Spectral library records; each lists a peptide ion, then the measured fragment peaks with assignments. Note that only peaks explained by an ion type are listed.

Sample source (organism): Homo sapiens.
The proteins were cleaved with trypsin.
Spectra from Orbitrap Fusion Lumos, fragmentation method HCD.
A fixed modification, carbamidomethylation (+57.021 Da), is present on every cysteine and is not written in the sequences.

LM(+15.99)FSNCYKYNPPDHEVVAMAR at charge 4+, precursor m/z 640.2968
175.119 9 y1
197.129 16 b2-64
261.127 18 b2
267.115 11 internal M(+15.99)F-28
278.114 4 internal YN
295.112 5 internal M(+15.99)F
310.141 11 internal PPD
362.113 5 internal SNC
366.179 6 internal HEV
377.197 6 y3
447.200 6 internal PPDH
448.235 20 y4
456.740 17 y8^2
509.183 5 internal FSNC
547.304 39 y5
562.780 15 y10^2
576.243 7 internal PPDHE
602.301 16 y11-18^2
611.306 100 y11^2
646.372 46 y6
668.330 10 y12^2
675.310 4 internal PPDHEV
688.654 7 y17^3
717.664 12 y18^3
749.859 11 y13^2
766.687 17 y19^3
775.414 34 y7
813.907 12 y14^2
815.700 4 y20^3
895.443 7 y15^2
912.472 18 y8
975.453 5 y16^2
1027.492 11 y9
1124.551 25 y10
1221.601 29 y11
1335.645 6 y12
Probability correct: 99%

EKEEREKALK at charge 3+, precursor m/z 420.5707
129.102 100 y1-18
130.086 31 y1-17
147.113 26 y1
240.134 17 b2-18
258.145 2 b2
260.197 6 y2
331.235 4 y3
369.178 5 b3-18
414.567 16 prec-18^3
428.744 3 y7-17^2
437.262 9 y7^2
456.233 9 b7-18^2
491.752 14 b8-18^2
492.773 8 y8-18^2
501.783 13 y8^2
543.291 5 internal KEER
548.296 7 b9-18^2
557.305 3 b9^2
565.832 3 y9^2
654.320 5 b5-18
672.332 8 b5
783.368 4 b6-18
911.457 7 b7-18
982.495 6 b8-18
Probability correct: 99%

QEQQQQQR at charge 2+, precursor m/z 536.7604
175.119 28 y1
230.114 15 a2
240.098 45 b2-18
241.083 21 b2-17
257.125 12 internal QQ
258.109 16 b2
286.151 13 y2-17
303.178 27 y2
368.157 22 b3-18
369.142 22 b3-17
386.168 8 b3
414.212 10 y3-17
431.237 38 y3
496.218 7 b4-18
497.201 7 b4-17
527.756 100 prec-18^2
542.270 19 y4-17
559.295 45 y4
670.328 22 y5-17
687.354 44 y5
798.386 16 y6-17
815.412 57 y6
944.451 10 y7
Probability correct: 99%

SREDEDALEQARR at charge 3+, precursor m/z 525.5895
175.119 29 y1
227.114 17 b2-17
244.141 5 b2
257.150 4 y4-17^2
265.662 24 y4^2
314.194 3 y2-17
330.184 6 y5^2
366.645 6 b6^2
373.184 3 b3
385.232 10 y3-17
386.726 6 y6^2
402.164 4 b7^2
402.259 5 y3
413.733 3 y7-17^2
422.245 97 y7^2
479.759 13 y8^2
485.246 3 internal EQAR
488.212 24 b4
496.580 3 y12^3
513.291 24 y4-17
519.588 12 prec-18^3
519.918 21 prec-17^3
530.318 8 y4
535.275 4 y9-18^2
544.280 26 y9^2
601.794 17 y10^2
617.254 11 b5
642.334 38 y5-17
657.310 13 y11-18^2
659.361 9 y5
666.316 41 y11^2
700.826 18 b12^2
732.282 100 b6
735.854 3 y12-17^2
755.418 10 y6-17
775.325 4 a7
803.319 65 b7
888.408 7 a8
916.403 20 b8
1017.450 5 a9
1045.446 15 b9
Probability correct: 99%